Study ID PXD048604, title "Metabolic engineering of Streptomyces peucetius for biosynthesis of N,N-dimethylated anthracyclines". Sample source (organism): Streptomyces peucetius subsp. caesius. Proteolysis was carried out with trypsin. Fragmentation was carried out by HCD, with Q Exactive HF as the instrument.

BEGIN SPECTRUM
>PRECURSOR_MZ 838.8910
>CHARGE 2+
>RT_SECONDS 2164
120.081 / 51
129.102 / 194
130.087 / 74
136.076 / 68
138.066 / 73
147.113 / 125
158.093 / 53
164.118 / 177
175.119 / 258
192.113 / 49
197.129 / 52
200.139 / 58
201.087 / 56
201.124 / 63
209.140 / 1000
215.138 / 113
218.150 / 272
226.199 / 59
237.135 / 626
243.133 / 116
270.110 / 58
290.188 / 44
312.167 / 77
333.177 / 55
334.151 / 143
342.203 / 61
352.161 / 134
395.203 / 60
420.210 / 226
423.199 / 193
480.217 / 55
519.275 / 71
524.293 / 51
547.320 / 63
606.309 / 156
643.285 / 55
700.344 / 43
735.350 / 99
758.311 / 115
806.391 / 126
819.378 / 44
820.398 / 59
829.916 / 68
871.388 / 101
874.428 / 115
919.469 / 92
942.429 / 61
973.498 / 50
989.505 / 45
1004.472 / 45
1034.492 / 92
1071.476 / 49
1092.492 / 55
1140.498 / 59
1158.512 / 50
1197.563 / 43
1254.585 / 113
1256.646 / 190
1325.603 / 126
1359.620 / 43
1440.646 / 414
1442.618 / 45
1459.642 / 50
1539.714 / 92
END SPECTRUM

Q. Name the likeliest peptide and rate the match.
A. HVDAGYDIAESVSDAK
How sure: 99%

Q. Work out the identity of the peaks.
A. a(2) at 209.140, b(2) at 237.135, y(14) at 1440.646, y(2) at 218.150, y(4) at 420.210, y(1)-H2O at 129.102, b(4) at 423.199, y(6) at 606.309, b(3)-H2O at 334.151, b(3) at 352.161, y(8) at 806.391, y(13) at 1325.603, y(1) at 147.113, b(7) at 758.311, y(12) at 1254.585, b(8) at 871.388, y(7) at 735.350, y(9) at 919.469, y(15) at 1539.714, y(10) at 1034.492, y(1)-NH3 at 130.087, y(5) at 519.275, imm Y at 136.076, y(2)-NH3 at 201.124, b(9) at 942.429, a(4) at 395.203, b(11)-H2O at 1140.498, y(2)-H2O at 200.139, internal AE at 201.087, y(3) at 333.177, b(6) at 643.285, b(5) at 480.217, b(11) at 1158.512, b(14) at 1459.642, b(10) at 1071.476, y(11) at 1197.563

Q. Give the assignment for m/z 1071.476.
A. m/z 1071.476, ion b(10), the first 10 residues (HVDAGYDIAE), charge 1+.

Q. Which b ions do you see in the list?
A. b2, b3, b4, b5, b6, b7, b8, b9, b10, b11 and b14.